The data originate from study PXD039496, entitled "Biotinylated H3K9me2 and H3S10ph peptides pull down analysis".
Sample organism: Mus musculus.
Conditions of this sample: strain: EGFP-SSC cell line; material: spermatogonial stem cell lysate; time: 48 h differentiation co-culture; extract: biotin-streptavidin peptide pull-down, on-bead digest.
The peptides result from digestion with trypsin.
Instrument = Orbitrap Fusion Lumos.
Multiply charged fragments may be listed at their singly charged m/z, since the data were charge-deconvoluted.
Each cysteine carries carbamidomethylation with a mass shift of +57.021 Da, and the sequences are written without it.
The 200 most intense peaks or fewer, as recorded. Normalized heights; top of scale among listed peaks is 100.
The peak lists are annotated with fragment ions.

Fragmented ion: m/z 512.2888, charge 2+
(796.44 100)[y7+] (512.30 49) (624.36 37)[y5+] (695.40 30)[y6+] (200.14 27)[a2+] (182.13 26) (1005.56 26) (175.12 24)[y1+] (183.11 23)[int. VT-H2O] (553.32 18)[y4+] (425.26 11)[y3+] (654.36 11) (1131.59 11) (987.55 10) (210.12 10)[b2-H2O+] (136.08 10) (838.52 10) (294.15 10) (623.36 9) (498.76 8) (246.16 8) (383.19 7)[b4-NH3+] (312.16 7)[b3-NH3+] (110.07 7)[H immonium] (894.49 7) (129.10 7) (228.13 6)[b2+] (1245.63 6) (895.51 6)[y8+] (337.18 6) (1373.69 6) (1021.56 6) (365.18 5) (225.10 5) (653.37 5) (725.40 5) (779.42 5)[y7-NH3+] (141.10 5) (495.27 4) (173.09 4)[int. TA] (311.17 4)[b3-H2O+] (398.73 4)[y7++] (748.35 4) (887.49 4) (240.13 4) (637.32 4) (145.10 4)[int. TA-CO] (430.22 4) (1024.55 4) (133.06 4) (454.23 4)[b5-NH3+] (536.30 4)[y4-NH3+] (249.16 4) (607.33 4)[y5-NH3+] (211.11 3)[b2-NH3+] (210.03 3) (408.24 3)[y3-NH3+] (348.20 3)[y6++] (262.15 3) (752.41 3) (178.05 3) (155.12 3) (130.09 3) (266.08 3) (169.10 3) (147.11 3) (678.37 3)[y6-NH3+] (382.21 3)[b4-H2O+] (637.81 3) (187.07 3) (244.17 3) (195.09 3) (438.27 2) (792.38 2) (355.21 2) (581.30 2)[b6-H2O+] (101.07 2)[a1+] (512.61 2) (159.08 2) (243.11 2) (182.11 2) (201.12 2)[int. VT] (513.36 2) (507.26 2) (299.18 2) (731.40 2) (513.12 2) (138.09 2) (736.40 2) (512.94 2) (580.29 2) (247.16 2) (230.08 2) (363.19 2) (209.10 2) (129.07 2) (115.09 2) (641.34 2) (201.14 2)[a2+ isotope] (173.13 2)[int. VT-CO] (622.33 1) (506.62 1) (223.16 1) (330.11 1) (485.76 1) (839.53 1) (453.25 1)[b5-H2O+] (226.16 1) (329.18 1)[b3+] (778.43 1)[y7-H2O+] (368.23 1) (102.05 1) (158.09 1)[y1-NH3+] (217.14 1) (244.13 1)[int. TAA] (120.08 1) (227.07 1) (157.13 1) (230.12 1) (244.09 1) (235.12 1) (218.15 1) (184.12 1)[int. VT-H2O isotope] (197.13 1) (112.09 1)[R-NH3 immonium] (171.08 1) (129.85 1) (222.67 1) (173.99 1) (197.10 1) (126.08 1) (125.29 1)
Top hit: QVTAAQLHR
ID confidence: firm
PTMs: none | Monoisotopic mass: 1022.5621 Da | Mass error: +0.9 ppm | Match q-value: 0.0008 | Taxon: Mus musculus | Order taken from the database: L7-H8